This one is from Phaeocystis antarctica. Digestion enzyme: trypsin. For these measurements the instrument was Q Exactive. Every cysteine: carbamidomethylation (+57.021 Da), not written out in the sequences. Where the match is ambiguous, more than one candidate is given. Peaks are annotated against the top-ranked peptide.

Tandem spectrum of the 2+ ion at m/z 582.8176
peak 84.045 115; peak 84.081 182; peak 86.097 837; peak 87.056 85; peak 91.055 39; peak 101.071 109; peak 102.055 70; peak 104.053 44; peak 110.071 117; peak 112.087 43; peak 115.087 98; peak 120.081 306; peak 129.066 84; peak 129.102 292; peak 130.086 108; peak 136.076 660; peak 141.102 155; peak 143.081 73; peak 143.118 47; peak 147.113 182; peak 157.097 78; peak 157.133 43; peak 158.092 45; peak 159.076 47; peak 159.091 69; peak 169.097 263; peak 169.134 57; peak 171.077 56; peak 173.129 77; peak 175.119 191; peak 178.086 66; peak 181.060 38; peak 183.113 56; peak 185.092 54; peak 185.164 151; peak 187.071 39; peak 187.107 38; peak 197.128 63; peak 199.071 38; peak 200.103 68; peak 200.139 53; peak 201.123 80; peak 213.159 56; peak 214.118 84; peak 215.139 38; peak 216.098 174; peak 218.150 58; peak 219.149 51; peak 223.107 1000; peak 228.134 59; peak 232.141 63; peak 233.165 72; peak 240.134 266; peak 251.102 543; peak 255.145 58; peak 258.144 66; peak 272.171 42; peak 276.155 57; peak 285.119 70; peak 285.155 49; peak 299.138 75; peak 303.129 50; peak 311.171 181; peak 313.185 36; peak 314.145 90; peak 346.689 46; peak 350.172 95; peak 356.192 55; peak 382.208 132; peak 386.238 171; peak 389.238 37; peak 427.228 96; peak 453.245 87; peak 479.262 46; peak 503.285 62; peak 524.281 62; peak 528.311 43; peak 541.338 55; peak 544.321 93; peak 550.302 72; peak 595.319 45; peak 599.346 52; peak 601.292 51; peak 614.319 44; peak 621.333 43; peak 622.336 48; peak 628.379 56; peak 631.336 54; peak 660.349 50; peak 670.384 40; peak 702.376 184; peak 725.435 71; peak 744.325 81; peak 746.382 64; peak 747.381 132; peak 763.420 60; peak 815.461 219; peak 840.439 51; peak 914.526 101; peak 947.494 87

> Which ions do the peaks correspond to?
y1 +K = 147.113, y2 +E = 276.155, y3 +I = 389.238, y4 +N = 503.285, y5 +Q = 631.336, y6 +A = 702.376, y7 +L = 815.461, y8 +V = 914.526, b2 +SY = 251.102, b3 +V = 350.172, y1-H2O = 129.102, y1-NH3 = 130.086, y2-H2O = 258.144, y5-NH3 = 614.319, a2 = 223.107, int LAQ = 313.185, int AQN = 314.145, int QNI = 356.192, int LAQN = 427.228, Imm-E-H2O = 84.045, Imm-K-NH3 = 84.081, Imm-L/I = 86.097, Imm-N = 87.056, Imm-Q = 101.071, Imm-E = 102.055, Imm-Y = 136.076

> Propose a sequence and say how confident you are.
SYVLAQNIEK
Est. probability: 99%
Alternative assignments: nothing close

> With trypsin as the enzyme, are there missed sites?
Zero missed sites.

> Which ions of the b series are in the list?
b2 and b3.